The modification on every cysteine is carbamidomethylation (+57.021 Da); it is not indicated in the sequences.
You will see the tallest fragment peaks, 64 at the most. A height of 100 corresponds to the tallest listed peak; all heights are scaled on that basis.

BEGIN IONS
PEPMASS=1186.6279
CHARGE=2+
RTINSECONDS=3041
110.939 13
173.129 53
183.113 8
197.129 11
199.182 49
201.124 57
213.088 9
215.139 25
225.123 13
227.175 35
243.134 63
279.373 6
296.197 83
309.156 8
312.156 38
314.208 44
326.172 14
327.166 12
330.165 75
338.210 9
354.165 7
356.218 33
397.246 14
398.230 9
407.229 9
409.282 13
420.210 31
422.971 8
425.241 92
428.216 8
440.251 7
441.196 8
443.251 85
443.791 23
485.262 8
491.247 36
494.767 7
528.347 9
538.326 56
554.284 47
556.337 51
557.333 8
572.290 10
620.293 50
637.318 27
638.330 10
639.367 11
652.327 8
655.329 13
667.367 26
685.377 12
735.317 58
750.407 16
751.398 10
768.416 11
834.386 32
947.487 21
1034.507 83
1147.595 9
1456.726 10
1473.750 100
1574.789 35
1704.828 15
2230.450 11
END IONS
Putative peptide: IISIEIETPTQISLVDEASGEK, high
Modifications: none
Calculated mass: 2371.2370 Da
Bond coverage: 13 of 21
From protein: Protein artemis (DCLRE1C, Q96SD1)
Position in protein: 82-103
Measured neutral mass: 2371.241 Da
Residues whose order the peaks leave open: I4-E5, I6-E7, P9-T10, S13-L14, S19-K22
Interpreted peaks: 173.129 int. IS-CO, 183.113 int. IS-H2O, 199.182 a2, 201.124 int. IS, 215.139 int. IE-CO, 225.123 int. IE-H2O, 227.175 b2, 243.134 int. IE, 296.197 b3-H2O, 309.156 int. PTQ-H2O, 312.156 int. SIE-H2O, 314.208 b3, 327.166 int. PTQ, 330.165 int. SIE, 338.210 int. IEI-H2O, 356.218 int. IEI, 409.282 b4-H2O, 420.210 y4, 428.216 int. TPTQ, 440.251 int. PTQI, 443.251 int. ISIE, 485.262 int. IEIE, 491.247 y5, 538.326 b5-H2O, 556.337 b5, 620.293 y6, 638.330 y12++, 735.317 y7, 834.386 y8, 1034.507 y10, 1147.595 y11, 1456.726 y14-NH3, 1473.750 y14, 1574.789 y15

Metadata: Sample species: Homo sapiens. Protease for the digest: trypsin. Fragmented using HCD.